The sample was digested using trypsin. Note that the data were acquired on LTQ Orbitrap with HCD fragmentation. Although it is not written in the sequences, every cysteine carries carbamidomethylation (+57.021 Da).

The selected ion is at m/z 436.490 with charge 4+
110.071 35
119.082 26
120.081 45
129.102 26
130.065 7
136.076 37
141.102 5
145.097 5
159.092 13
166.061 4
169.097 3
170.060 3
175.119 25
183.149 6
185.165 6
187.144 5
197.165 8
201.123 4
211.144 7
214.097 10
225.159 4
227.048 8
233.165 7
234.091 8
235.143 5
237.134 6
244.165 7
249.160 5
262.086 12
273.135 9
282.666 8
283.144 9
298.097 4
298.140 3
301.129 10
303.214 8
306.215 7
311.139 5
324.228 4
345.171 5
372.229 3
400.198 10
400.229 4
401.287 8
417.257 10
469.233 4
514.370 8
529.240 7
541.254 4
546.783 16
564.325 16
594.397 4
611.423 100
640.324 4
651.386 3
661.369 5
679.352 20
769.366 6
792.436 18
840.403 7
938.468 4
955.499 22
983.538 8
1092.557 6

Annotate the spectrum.
mz,ion
175.119,y1 +R
303.214,y2 +K
417.257,y3 +N
564.325,y4 +F
282.666,y4(2+)
679.352,y5 +D
792.436,y6 +I
955.499,y7 +Y
1092.557,y8 +H
546.783,y8(2+)
651.386,b5
400.229,y3-17
938.468,y7-17
225.159,b2-17
372.229,b3-17
400.198,int. YVH
529.240,int. HYID
110.071,H immonium
120.081,F immonium
136.076,Y immonium

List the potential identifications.
KLFYVHYIDFNKR
ID confidence: very high
Also possible: none

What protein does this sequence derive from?
Histone acetyltransferase KAT5 (Kat5, Q8CHK4), residues 41 to 53.

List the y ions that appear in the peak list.
y1, y2, y3, y4, y5, y6, y7 and y8.